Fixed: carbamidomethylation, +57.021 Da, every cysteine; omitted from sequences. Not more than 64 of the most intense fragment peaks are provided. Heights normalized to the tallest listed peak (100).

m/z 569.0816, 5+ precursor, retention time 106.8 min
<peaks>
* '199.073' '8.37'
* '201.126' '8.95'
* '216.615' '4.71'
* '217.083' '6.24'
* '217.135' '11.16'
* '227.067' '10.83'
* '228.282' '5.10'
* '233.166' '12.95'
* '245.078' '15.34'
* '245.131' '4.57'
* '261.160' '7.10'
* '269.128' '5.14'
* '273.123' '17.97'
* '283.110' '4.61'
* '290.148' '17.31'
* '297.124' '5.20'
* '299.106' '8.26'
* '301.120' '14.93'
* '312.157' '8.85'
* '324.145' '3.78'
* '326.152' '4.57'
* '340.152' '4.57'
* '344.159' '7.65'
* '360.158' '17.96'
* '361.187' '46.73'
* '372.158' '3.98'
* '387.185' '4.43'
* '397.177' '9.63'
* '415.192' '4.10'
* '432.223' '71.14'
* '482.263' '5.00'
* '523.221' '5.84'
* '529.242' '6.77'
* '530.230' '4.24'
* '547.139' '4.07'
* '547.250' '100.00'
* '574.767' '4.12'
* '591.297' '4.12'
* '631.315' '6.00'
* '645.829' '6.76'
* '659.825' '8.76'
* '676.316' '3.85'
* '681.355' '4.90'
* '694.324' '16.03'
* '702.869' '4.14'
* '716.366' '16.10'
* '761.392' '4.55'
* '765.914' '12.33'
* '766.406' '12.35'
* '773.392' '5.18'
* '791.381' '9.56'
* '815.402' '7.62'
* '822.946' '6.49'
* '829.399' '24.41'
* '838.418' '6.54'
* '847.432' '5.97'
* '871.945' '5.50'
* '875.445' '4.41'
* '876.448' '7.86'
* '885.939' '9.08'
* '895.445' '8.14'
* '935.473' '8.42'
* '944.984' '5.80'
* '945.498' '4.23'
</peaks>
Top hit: EDIGINLHHWHWHLVYPFDAADR
Confidence: fairly confident, 90%
Calculated mass: 2840.3572 Da | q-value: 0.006 | Residues whose order the peaks leave open: E1-D2, I3-H13, L14-Y16, D22-R23
Fragment assignments:
ion	m/z
y4^2	216.615
a2	217.083
PF-CO internal	217.135
b2-H2O	227.067
b2	245.078
PF internal	245.131
y2-NH3	273.123
y2	290.148
HW internal	324.145
b3-H2O	340.152
y3-NH3	344.159
PFD internal	360.158
y3	361.187
y7-H2O^2	387.185
b4-H2O	397.177
y4-NH3	415.192
y4	432.223
YPFD internal	523.221
y5-H2O	529.242
y5-NH3	530.230
y5	547.250
y6-H2O	676.316
y6	694.324
y7	791.381
b13-H2O^2	829.399
b13^2	838.418
b8-NH3	875.445
b14-H2O^2	885.939
b15-H2O^2	935.473

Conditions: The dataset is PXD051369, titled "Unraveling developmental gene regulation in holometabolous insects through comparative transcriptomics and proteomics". The sample was sourced from Bombyx mori. Experimental condition: material: whole animal; time: egg, freshly laid (white); stage: egg. Peptides were generated by digestion with trypsin. MS instrument: Orbitrap Exploris 480 | fragmentation: HCD.